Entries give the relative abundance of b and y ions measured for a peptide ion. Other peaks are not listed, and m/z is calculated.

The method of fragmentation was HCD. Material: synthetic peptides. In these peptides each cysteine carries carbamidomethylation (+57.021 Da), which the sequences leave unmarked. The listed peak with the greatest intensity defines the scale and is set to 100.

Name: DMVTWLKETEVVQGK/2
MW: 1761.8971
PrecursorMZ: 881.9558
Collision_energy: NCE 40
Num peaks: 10
147.113 68 y1
204.134 63 y2
247.075 100 b2
332.193 22 y3
346.143 31 b3
431.261 15 y4
447.191 25 b4
530.330 7 y5
889.463 12 y8
1017.557 9 y9

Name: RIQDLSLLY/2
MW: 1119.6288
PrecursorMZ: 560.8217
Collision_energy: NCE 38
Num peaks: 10
182.081 48 y1
270.192 2 b2
295.165 18 y2
357.201 3 b6^2+
398.251 4 b3
513.278 37 b4
626.362 13 b5
713.394 62 b6
826.478 100 b7
939.562 18 b8

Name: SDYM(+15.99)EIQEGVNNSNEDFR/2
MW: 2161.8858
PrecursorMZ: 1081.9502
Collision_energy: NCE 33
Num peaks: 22
175.119 17 y1
203.066 2 b2
322.187 90 y2
366.130 41 b3
437.214 15 y3
513.165 43 b4
566.257 8 y4
642.208 69 b5
680.300 15 y5
755.292 19 b6
767.332 23 y6
881.375 27 y7
883.350 6 b7
995.418 77 y8
1012.393 3 b8
1069.414 2 b9
1094.486 18 y9
1151.508 100 y10
1280.550 63 y11
1408.609 66 y12
1521.693 17 y13
1650.735 3 y14

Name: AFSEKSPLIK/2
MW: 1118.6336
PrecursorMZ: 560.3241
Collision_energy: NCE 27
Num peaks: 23
147.113 43 y1
219.113 36 b2
260.197 19 y2
306.145 11 b3
343.234 2 y6^2+
374.187 4 b7^2+
407.755 3 y7^2+
430.729 2 b8^2+
435.187 5 b4
451.271 100 y8^2+
470.334 17 y4
487.271 1 b9^2+
524.805 43 y9^2+
557.366 32 y5
563.282 6 b5
650.314 11 b6
685.461 26 y6
747.367 2 b7
814.503 19 y7
860.451 36 b8
901.535 79 y8
973.535 27 b9
1048.604 2 y9

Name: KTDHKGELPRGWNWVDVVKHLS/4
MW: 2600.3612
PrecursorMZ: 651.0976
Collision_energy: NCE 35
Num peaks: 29
106.050 8 y1
110.071 32 imm(H)
219.134 8 y2
230.150 3 b2
345.177 11 b3
356.193 38 y3
399.229 6 y7^2+
448.764 2 y8^2+
482.236 17 b4
484.288 20 y4
507.264 7 b13^3+
541.803 3 y9^2+
569.290 6 b14^3+
583.356 11 y5
598.825 3 y10^2+
610.331 9 b5
640.655 4 b16^3+
667.352 5 b6
682.425 7 y6
703.370 6 b12^2+
753.071 2 y19^3+
760.392 100 b13^2+
796.395 5 b7
797.452 36 y7
853.432 39 b14^2+
896.520 5 y8
902.966 5 b15^2+
909.479 3 b8
960.479 14 b16^2+

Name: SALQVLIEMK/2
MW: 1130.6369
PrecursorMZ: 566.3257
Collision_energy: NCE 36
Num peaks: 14
147.113 33 y1
159.076 58 b2
272.160 27 b3
278.153 68 y2
400.219 14 b4
407.196 51 y3
499.287 6 b5
520.280 52 y4
612.372 3 b6
633.364 77 y5
732.432 100 y6
860.491 47 y7
973.575 22 y8
985.539 2 b9